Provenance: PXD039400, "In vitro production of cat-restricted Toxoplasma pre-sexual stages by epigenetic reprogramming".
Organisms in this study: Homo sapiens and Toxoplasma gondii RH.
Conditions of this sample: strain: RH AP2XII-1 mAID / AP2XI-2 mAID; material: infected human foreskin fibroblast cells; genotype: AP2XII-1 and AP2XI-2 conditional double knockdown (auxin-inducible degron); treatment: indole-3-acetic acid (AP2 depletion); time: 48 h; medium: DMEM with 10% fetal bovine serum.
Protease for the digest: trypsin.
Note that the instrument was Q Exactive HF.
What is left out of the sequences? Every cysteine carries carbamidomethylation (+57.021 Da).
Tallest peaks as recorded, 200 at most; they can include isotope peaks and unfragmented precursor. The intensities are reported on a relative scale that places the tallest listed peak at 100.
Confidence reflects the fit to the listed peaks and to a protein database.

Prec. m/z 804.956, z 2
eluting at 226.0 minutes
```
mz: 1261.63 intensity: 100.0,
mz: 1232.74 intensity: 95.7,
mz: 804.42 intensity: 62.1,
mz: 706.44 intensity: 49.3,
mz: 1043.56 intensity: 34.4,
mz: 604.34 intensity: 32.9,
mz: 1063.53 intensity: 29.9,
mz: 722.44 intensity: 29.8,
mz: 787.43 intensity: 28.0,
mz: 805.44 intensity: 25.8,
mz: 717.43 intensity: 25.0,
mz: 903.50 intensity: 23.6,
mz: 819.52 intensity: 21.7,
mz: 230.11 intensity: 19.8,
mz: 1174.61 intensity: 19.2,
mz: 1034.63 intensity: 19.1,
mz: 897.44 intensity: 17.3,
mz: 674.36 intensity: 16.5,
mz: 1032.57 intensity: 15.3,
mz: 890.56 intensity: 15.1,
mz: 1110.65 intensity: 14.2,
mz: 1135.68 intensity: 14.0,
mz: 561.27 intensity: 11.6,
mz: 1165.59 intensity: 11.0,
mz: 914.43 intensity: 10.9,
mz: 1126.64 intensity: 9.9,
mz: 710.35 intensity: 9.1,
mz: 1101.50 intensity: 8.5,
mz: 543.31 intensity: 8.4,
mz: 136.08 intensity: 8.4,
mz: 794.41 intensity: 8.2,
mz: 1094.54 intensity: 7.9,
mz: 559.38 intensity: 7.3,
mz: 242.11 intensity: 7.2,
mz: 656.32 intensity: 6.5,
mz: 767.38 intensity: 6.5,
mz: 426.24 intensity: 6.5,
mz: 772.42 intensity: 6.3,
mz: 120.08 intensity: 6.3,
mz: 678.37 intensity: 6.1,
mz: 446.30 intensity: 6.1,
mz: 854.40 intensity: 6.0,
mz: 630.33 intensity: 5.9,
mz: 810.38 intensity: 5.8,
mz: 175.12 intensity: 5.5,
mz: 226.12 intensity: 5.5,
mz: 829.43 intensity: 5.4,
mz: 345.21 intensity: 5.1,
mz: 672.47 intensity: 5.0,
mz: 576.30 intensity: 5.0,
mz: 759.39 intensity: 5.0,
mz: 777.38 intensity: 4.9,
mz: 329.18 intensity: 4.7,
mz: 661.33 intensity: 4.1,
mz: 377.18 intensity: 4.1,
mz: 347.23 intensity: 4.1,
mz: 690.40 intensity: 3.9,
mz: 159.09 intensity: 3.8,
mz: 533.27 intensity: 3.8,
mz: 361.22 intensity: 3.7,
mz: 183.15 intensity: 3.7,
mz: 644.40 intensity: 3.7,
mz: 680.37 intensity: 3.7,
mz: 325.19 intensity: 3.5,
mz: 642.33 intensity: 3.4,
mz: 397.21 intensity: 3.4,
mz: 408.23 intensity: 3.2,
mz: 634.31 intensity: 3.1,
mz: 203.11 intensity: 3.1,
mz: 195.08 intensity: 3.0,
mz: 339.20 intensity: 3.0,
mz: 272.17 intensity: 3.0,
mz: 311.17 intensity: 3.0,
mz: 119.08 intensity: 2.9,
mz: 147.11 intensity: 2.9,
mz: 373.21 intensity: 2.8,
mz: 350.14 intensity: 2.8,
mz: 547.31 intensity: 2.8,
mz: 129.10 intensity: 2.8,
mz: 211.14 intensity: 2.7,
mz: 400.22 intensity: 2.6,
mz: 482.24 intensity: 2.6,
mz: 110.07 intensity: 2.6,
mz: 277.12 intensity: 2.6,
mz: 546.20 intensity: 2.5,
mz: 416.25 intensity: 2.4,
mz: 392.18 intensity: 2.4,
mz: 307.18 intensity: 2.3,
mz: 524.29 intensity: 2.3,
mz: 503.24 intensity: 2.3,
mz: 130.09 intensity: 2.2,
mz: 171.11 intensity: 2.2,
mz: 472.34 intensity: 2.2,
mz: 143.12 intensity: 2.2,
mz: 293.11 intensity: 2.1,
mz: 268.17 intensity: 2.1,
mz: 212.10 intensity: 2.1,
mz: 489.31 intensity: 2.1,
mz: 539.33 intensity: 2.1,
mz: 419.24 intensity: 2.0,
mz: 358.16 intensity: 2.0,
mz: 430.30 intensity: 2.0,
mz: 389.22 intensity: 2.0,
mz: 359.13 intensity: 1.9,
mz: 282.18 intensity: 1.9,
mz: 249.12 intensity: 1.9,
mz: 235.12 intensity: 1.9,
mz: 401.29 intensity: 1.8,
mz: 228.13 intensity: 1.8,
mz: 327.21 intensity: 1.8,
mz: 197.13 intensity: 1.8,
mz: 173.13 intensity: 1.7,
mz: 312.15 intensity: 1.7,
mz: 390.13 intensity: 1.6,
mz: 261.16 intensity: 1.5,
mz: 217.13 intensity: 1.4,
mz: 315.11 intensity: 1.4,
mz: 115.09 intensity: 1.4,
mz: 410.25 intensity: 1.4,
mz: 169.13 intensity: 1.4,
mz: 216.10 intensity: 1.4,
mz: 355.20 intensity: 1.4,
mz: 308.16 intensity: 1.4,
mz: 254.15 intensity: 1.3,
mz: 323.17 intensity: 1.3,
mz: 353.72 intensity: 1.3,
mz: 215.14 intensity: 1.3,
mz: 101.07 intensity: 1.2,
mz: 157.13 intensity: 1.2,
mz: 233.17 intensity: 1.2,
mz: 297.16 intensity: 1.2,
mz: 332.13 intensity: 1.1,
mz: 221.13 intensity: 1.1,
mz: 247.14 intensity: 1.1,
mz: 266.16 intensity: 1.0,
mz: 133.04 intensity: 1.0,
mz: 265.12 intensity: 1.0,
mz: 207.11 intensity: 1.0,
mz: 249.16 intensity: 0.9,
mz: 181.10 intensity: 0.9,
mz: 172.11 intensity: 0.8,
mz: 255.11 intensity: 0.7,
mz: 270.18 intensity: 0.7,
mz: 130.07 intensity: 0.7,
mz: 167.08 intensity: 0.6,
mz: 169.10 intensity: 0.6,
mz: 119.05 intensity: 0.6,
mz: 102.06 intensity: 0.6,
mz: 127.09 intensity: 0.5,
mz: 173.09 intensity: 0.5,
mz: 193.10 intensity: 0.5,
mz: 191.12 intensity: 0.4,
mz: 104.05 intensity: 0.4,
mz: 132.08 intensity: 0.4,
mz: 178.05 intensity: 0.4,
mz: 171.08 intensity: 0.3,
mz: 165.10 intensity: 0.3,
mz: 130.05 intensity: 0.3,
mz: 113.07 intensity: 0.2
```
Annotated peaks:
| m/z | ion |
|---|---|
| 147.11 | y1+ |
| 347.23 | y3+ |
| 446.30 | y4+ |
| 559.38 | y5+ |
| 672.47 | y6+ |
| 1034.63 | y9+ |
| 1135.68 | y10+ |
| 1232.74 | y11+ |
| 690.40 | y12++ |
| 230.11 | b2+ |
| 377.18 | b3+ |
| 129.10 | y1-H2O+ |
| 130.09 | y1-NH3+ |
| 212.10 | b2-H2O+ |
| 389.22 | int. QFI |
| 561.27 | int. PTSQF |
| 674.36 | int. PTSQFI |
| 101.07 | imm(Q) |
| 120.08 | imm(F) |
Call: TQFPTSQFIIVSLK
Assignment confidence: firm
Other contenders: none in contention
Modified residues: none
Elemental formula: C76H121N17O21
Calculated monoisotopic mass: 1607.8923 Da
Intensity explained: 20%
Organism: Toxoplasma gondii
Order not fixed by the main ion series: T1-Q2, S6-F8, S12-L13
Apparently also in the isolation window: NPLTPQIAGPCPTCWLGSVSVR (3+), giving y1+ 175.12, b3+ 325.19, y3+ 361.22, b4+ 426.24, y6+ 604.34, y9+ 1063.53, y11+ 1261.63